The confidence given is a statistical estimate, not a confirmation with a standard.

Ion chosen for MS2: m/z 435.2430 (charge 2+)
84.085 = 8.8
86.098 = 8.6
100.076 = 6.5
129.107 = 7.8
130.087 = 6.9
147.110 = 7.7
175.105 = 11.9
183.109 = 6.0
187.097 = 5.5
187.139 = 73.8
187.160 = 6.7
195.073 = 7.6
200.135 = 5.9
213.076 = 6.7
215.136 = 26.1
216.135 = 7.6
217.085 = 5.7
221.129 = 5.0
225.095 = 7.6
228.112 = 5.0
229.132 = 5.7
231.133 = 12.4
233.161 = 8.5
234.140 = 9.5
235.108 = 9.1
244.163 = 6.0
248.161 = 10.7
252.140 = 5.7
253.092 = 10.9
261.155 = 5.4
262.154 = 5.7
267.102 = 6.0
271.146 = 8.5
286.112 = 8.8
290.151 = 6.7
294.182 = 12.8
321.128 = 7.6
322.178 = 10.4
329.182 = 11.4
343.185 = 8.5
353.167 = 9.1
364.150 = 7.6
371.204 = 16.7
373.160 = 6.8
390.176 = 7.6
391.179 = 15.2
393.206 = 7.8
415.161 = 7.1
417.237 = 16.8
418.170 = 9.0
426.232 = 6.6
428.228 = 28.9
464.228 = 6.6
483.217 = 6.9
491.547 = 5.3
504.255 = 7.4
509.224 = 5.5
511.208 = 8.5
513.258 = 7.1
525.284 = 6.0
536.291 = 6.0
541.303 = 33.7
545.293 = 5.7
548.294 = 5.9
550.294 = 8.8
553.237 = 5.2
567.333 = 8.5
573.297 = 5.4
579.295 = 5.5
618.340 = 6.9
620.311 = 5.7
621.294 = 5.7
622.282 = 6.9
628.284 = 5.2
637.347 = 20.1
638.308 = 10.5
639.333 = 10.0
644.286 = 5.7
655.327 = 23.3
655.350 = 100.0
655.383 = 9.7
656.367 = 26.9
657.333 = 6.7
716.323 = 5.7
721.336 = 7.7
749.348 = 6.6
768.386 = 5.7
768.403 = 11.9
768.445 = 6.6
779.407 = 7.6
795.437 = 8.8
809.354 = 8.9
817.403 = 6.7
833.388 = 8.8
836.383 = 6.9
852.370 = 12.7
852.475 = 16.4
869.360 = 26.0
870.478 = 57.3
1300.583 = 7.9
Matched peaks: 147.11 = y1 +K | 234.14 = y2 +S | 371.20 = y3 +H | 428.23 = y4 +G | 541.30 = y5 +I | 655.35 = y6 +N | 768.45 = y7 +L | 215.14 = b2 +TL | 329.18 = b3 +N | 130.09 = y1-NH3 | 216.14 = y2-H2O | 262.15 = y5-H2O²⁺ | 637.35 = y6-H2O | 618.34 = b6-H2O | 426.23 = parent-H2O²⁺ | 86.10 = imm(L/I)
Ranked matches:
1. TLNIGHSK [0.99]
Formula: C37H64N12O12
Calculated monoisotopic mass: 868.4767 Da
Explained intensity: 27%
Backbone bonds with an ion: 7 of 7
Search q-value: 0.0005
Observed mass: 868.471 Da
Residues the ladder does not order: none

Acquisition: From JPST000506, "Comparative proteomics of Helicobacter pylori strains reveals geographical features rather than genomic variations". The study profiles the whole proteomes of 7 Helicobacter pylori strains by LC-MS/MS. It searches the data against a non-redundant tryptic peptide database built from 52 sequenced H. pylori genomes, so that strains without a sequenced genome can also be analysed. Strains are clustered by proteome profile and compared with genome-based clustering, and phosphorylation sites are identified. The sample: organism: Helicobacter pylori. The protease used was trypsin.